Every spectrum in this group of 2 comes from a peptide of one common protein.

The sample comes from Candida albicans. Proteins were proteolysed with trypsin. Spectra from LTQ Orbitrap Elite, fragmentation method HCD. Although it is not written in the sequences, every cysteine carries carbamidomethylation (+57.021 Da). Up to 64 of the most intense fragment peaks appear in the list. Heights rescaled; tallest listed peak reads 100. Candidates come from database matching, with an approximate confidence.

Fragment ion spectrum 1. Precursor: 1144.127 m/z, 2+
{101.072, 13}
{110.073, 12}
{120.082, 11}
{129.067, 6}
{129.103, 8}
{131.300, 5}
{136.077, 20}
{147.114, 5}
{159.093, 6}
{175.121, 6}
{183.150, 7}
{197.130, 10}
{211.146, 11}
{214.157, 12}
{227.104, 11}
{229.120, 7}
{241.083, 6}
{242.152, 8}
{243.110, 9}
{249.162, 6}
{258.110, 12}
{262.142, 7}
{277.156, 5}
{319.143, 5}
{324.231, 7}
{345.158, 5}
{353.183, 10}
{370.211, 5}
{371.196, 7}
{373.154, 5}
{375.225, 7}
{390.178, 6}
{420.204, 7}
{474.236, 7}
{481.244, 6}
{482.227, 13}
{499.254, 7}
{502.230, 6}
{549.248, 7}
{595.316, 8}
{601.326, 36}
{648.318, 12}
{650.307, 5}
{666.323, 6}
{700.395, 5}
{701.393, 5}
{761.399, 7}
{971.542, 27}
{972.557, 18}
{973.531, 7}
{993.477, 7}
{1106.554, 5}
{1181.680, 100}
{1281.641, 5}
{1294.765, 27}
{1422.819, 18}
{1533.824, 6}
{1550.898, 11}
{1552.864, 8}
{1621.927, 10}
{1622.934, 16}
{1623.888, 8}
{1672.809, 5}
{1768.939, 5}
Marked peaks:
175.121 → y1 +R
420.204 → y3 +MN
549.248 → y4 +E
648.318 → y5 +V
761.399 → y6 +I
971.542 → y8 +PL
1181.680 → y10 +PL
1294.765 → y11 +L
1422.819 → y12 +Q
1550.898 → y13 +Q
1621.927 → y14 +A
277.156 → b2 +LY
666.323 → b6
993.477 → b9 +AQQ
1106.554 → b10 +L
502.230 → b5-NH3
249.162 → a2
129.067 → internal AG
183.150 → internal LP-CO
211.146 → internal LP
214.157 → internal QL-CO
229.120 → internal VE
242.152 → internal QL
243.110 → internal AGN
319.143 → internal GNF
324.231 → internal LPL
370.211 → internal QQL
390.178 → internal AGNF
101.072 → immonium Q
120.082 → immonium F
136.077 → immonium Y
1622.934 → y14 isotope
Matches:
1) LYAGNFAQQLPLPLIVEMNR - 99%

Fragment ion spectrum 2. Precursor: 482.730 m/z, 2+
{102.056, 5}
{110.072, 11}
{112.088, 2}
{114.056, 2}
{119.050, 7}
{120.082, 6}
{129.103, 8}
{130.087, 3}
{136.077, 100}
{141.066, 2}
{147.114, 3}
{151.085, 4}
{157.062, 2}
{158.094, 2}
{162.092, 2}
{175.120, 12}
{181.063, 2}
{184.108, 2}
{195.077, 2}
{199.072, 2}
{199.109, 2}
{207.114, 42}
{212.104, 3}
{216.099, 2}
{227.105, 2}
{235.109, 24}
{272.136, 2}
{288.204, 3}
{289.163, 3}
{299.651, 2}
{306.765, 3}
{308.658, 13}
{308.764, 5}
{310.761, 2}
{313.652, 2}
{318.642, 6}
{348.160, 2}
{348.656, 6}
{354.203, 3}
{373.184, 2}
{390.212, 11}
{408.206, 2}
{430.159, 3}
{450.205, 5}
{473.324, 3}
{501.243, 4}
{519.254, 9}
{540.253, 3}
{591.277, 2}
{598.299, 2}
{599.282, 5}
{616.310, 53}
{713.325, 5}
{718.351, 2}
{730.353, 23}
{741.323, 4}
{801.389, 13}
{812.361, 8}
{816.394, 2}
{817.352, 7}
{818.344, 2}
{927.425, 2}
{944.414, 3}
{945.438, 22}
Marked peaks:
175.120 → y1 +R
289.163 → y2 +N
390.212 → y3 +T
519.254 → y4 +E
616.310 → y5 +P
308.658 → y5²⁺
730.353 → y6 +N
801.389 → y7 +A
235.109 → b2 +YA
158.094 → y1-NH3
272.136 → y2-NH3
373.184 → y3-NH3
501.243 → y4-H2O
598.299 → y5-H2O
599.282 → y5-NH3
299.651 → y5-H2O²⁺
713.325 → y6-NH3
207.114 → a2
184.108 → internal NP-CO
199.109 → internal PE-CO
212.104 → internal NP
216.099 → internal TN
227.105 → internal PE
102.056 → immonium E
112.088 → immonium R-NH3
136.077 → immonium Y
Matches:
1) YANPETNR - 99%

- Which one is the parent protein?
  Bifunctional glycerol-3-phosphate/glycerone-phosphate O-acyltransferase (SCT1, A0A1D8PJ38).

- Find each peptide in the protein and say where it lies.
  YANPETNR (294-301), LYAGNFAQQLPLPLIVEMNR (337-356).

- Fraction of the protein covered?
  The peptides include 28 of the 770 residues of the protein (4%).